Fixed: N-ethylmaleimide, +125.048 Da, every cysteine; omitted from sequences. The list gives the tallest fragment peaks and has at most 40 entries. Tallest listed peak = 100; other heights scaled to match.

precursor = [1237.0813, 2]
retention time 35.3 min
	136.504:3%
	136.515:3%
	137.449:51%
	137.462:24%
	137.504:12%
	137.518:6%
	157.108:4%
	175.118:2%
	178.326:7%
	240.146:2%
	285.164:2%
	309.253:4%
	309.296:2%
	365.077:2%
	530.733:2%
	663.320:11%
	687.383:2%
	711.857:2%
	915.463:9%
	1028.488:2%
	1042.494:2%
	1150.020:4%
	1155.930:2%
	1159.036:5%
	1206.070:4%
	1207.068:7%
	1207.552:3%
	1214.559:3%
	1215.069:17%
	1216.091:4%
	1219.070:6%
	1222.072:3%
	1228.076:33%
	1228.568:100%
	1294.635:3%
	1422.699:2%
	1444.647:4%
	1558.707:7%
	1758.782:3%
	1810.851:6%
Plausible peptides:
#1 RQPYAVAENAGHQTSAESWGTGR (0.90)
Molecular formula: C104H157N35O36
Precursor error: -2.0 ppm
Share of listed intensity explained: 54%
Bonds covered: 10 of 22
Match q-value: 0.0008
Residues the ladder does not order: P3-V6, A7-E8, A10-H12, T14-E17, S18-W19, G20-G22
Explained peaks:
175.12 y1
663.32 y6
1444.65 y14
1558.71 y15
1758.78 y17
1159.04 y22²⁺
285.16 b2
915.46 b8
1294.64 b12
1422.70 b13
711.86 b13²⁺
1810.85 b17
1042.49 b19²⁺
1150.02 b22²⁺
157.11 y1-H2O
1228.08 precursor-H2O²⁺
1228.57 precursor-NH3²⁺

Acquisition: Species in the dataset: Yarrowia lipolytica and Rhodotorula toruloides. Protein digestion was performed with trypsin. Spectra were acquired by HCD fragmentation.